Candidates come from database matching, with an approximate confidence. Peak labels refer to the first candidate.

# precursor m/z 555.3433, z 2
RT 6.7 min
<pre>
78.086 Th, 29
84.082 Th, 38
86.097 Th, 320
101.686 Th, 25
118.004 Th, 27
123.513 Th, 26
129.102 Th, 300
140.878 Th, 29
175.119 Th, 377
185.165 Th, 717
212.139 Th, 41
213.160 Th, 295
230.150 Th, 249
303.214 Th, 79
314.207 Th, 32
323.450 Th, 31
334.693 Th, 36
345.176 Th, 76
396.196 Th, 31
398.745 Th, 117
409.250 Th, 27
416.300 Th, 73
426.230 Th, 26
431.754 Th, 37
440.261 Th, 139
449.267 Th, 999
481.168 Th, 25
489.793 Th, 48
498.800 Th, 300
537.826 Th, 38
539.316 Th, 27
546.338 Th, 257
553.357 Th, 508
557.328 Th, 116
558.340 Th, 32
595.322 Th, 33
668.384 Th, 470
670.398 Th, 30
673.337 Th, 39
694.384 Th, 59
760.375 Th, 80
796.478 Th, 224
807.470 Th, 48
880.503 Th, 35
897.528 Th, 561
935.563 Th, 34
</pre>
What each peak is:
449.267 y_7^2
185.165 a_2
897.528 y_7
553.357 y_4
668.384 y_5
175.119 y_1
86.097 imm. L/I
498.800 y_8^2
213.160 b_2
546.338 parent-18^2
230.150 internal TK
796.478 y_6
440.261 y_7-18^2
398.745 y_6^2
557.328 b_5
303.214 y_2
345.176 internal TKD
416.300 y_3
694.384 b_6
489.793 y_8-18^2
807.470 b_7
212.139 internal TK-18
84.082 imm. K-17
334.693 y_5^2
880.503 y_7-17
935.563 b_8
314.207 b_3
539.316 b_5-18
Peptide: LVTKDHIKR - 99%
Modifications: none | Chemical formula: C49H88N16O13 | Mass error: +0.3 ppm | Share of listed intensity explained: 88% | Bond coverage: 8 of 8 | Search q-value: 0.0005 | Order taken from the database: none

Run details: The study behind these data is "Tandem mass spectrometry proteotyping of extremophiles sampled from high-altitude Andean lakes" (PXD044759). Environmental isolates cultivated from high-altitude Andean lakes were identified by tandem mass spectrometry proteotyping and compared with 16S rRNA gene sequencing. This dataset holds the shotgun proteome of isolate SS13, a potential new genus related to Chromatiaceae/Alteromonadaceae, searched against a Rheinheimera pan-proteome and its own genome-derived database. Cells grown in liquid culture; proteins loaded on SP3 beads, reduced, alkylated and trypsin-digested; peptides analysed by shotgun LC-MS/MS on a Q Exactive HF. Experimental condition: organism: unclassified Chromatiaceae bacterium; strain: isolate SS13; material: cells. Proteins were digested with trypsin. Measured on Q Exactive HF.